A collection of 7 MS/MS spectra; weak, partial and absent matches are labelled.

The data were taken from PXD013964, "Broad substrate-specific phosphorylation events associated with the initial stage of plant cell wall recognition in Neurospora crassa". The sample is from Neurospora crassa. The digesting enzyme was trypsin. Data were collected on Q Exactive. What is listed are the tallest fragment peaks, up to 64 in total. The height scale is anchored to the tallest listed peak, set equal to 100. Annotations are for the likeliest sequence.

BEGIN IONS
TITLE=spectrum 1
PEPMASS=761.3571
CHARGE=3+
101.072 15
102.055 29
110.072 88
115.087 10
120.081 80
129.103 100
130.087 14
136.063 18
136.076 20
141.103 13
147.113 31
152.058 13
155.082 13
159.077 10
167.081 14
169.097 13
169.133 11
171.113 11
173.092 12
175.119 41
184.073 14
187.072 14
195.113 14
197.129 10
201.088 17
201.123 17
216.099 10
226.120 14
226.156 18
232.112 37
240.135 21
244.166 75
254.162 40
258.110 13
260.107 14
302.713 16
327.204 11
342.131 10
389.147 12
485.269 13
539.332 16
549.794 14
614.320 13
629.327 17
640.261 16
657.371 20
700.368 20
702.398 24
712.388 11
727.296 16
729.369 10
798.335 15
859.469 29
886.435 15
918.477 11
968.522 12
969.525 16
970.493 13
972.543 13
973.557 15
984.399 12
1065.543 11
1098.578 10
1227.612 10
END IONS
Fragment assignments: 102.055 immonium E, 129.103 y1-H2O+, 130.087 y1-NH3+, 147.113 y1+, 216.099 internal ASG, 226.156 y2-H2O+, 240.135 b2-H2O+, 244.166 y2+, 327.204 y3-H3PO4+, 485.269 b8++, 549.794 b9++, 614.320 b10++, 629.327 y7-H3PO4+, 640.261 y6+, 700.368 y8-H3PO4+, 727.296 y7+, 798.335 y8+, 886.435 y10-H3PO4+, 969.525 b8+, 984.399 y10+, 1098.578 b9+, 1227.612 b10+
Shortlist:
1. KEIERLEAEEAGEASGSAT(+79.97)PK, probability 85%
2. KEIERLEAEEAGEASGS(+79.97)ATPK, probability 10%
Localization is not certain.
Calculated mass: 2281.0475 Da | Explained intensity: 38% | Bonds covered: 9 of 20 | Stretches of unproven order: K1-A8, G12-E13, G16-T19

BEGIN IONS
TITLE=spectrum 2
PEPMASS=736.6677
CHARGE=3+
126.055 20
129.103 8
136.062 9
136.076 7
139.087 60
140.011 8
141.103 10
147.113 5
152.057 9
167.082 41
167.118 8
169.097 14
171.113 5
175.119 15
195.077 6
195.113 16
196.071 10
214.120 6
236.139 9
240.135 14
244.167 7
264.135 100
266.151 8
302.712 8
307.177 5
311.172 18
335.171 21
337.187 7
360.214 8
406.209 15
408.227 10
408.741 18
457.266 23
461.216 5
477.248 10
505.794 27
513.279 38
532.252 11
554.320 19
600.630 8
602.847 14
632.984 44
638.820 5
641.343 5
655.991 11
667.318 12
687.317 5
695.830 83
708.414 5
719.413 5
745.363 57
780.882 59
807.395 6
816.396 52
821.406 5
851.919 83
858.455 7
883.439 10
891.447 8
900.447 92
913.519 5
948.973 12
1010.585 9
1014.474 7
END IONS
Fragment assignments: 141.103 internal PA-CO, 167.118 internal PP-CO, 169.097 internal PA, 171.113 internal AV, 175.119 y1+, 195.113 internal PP, 214.120 internal AAA, 240.135 internal PAA, 266.151 internal PPA, 311.172 internal PAAA, 337.187 internal PPAA, 408.227 internal PPAAA, 513.279 y5+, 632.984 y21+++, 667.318 y14++, 687.317 y15-NH3++, 695.830 y15++, 745.363 y16++, 780.882 y17++, 807.395 y18-H2O++, 816.396 y18++, 851.919 y19++, 883.439 y9-NH3+, 891.447 y20-H2O++, 948.973 y21++, 1014.474 y10-NH3+
Shortlist:
1. GSS(+79.97)PPAAAVGGSSAMGSSRPPSGR, probability 65%
2. GS(+79.97)SPPAAAVGGSSAMGSSRPPSGR, probability 25%
Localization is not certain.

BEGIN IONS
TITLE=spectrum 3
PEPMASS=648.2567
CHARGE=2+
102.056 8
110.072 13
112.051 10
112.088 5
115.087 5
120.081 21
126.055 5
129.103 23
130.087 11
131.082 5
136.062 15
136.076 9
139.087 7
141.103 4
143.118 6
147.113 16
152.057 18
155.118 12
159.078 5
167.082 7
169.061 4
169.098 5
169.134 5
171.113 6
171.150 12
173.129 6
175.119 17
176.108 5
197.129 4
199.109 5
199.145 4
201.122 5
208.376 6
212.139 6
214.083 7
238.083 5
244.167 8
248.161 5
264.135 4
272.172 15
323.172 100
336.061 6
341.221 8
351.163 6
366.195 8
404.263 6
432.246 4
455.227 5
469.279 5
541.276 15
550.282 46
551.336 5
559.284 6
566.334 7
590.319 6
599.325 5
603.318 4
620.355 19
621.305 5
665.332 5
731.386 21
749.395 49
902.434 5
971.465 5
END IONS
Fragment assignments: 102.056 immonium E, 112.088 immonium R-NH3, 120.081 immonium F, 129.103 y1-H2O+, 130.087 y1-NH3+, 147.113 y1+, 169.061 b2+, 238.083 b3-H3PO4+, 248.161 y2+, 336.061 b3+, 351.163 b4-H3PO4+, 404.263 y3+, 551.336 y4+, 620.355 y5-H3PO4+, 749.395 y6-H3PO4+
Shortlist:
1. (-17.03)-QGS(+79.97)LES(+79.97)FRTK, probability 99%
Calculated mass: 1294.4996 Da | Explained intensity: 27% | Bonds covered: 6 of 9 | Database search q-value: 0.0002 | Stretches of unproven order: Q1-G2, L4-S6

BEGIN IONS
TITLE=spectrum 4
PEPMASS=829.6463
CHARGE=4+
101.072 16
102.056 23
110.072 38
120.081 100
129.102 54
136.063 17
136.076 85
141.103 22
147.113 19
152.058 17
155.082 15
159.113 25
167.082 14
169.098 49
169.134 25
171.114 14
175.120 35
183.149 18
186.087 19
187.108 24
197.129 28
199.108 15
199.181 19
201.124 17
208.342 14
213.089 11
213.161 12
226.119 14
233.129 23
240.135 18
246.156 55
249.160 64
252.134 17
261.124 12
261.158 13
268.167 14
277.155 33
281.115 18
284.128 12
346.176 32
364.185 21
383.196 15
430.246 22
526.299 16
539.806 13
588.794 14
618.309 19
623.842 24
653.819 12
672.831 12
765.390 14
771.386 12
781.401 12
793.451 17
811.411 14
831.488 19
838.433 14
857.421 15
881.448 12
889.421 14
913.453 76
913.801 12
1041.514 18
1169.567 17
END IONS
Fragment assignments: 101.072 immonium Q, 110.072 immonium H, 136.076 immonium Y, 175.120 y1+, 246.156 y2+, 249.160 a2+, 277.155 b2+, 346.176 b3-H2O+, 364.185 b3+, 653.819 y11++, 889.421 y16++, 913.453 y8+, 1041.514 y9+, 1169.567 y10+
Shortlist:
1. IYSVGQPY(+79.97)PPRLSPDTSAHQQPAQQQDAR, probability 60%
2. IYSVGQPYPPRLS(+79.97)PDTSAHQQPAQQQDAR, probability 25%
3. IYS(+79.97)VGQPYPPRLSPDTSAHQQPAQQQDAR, probability 5%
Localization is not certain.

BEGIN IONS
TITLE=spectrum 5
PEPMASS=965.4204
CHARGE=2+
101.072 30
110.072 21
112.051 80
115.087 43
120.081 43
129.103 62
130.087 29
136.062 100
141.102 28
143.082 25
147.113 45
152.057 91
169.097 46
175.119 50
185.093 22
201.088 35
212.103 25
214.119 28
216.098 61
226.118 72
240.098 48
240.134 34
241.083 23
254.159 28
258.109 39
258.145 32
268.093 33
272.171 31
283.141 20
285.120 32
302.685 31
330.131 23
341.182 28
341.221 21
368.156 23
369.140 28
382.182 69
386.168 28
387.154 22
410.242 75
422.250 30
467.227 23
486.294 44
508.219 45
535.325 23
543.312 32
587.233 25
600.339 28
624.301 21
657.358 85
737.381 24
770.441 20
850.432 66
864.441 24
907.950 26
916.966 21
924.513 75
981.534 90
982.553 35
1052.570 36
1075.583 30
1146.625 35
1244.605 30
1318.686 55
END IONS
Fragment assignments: 101.072 immonium Q, 129.103 y1-H2O+, 130.087 y1-NH3+, 147.113 y1+, 212.103 internal GPG, 216.098 b2+, 226.118 internal AGP, 258.145 y2-H2O+, 283.141 internal AGPG, 285.120 b3-H3PO4+, 386.168 b4-H3PO4+, 486.294 y4+, 543.312 y5+, 600.339 y6+, 657.358 y7+, 770.441 y8+, 924.513 y10+, 981.534 y11+, 1052.570 y12+
Shortlist:
1. SQS(+79.97)TVS(+79.97)QAGPGLGGGPLEK, probability 55%
2. SQST(+79.97)VS(+79.97)QAGPGLGGGPLEK, probability 35%
Localization is not certain.

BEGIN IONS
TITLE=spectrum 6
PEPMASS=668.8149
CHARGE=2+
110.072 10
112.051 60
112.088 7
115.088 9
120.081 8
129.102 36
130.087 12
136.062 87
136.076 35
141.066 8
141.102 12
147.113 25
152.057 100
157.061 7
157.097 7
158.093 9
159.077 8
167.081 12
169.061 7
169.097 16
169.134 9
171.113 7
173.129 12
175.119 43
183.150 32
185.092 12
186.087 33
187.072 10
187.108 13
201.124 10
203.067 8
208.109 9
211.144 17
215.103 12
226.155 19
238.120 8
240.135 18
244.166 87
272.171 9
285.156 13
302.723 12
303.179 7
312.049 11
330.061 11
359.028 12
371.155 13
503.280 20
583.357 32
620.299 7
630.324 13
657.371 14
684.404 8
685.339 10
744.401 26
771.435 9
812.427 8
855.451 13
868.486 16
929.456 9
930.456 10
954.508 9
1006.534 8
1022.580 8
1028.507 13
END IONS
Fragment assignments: 112.088 immonium R-NH3, 158.093 y1-NH3+, 175.119 y1+, 187.108 a2+, 215.103 b2+, 371.155 b4-H3PO4+, 583.357 y5+, 684.404 y6+, 771.435 y7+, 868.486 y8+
Shortlist:
1. VDSS(+79.97)PSTPTPLR, probability 70%
2. VDS(+79.97)SPSTPTPLR, probability 20%
Localization is not certain.

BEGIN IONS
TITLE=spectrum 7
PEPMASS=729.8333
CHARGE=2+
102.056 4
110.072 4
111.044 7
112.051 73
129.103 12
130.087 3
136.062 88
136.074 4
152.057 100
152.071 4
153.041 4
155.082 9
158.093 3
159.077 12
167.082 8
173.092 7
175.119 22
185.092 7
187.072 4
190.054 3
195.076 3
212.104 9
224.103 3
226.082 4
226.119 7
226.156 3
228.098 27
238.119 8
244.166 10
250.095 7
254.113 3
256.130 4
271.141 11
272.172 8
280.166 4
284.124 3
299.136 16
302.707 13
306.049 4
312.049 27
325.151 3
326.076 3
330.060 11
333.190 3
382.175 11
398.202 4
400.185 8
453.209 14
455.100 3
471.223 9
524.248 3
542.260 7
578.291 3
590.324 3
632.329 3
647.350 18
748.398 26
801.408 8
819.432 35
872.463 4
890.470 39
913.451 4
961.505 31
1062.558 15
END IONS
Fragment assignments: 158.093 y1-NH3+, 175.119 y1+, 228.098 b3-H3PO4+, 299.136 b4-H3PO4+, 326.076 b3+, 333.190 y3+, 400.185 b5-H3PO4+, 471.223 b6-H3PO4+, 542.260 b7-H3PO4+, 590.324 y6+, 647.350 y7+, 748.398 y8+, 819.432 y9+, 872.463 y10-H2O+, 890.470 y10+, 961.505 y11+, 1062.558 y12+
Shortlist:
1. SGT(+79.97)ATAAATGGSLGTR, probability 60%
2. S(+79.97)GTATAAATGGSLGTR, probability 35%
Localization is not certain.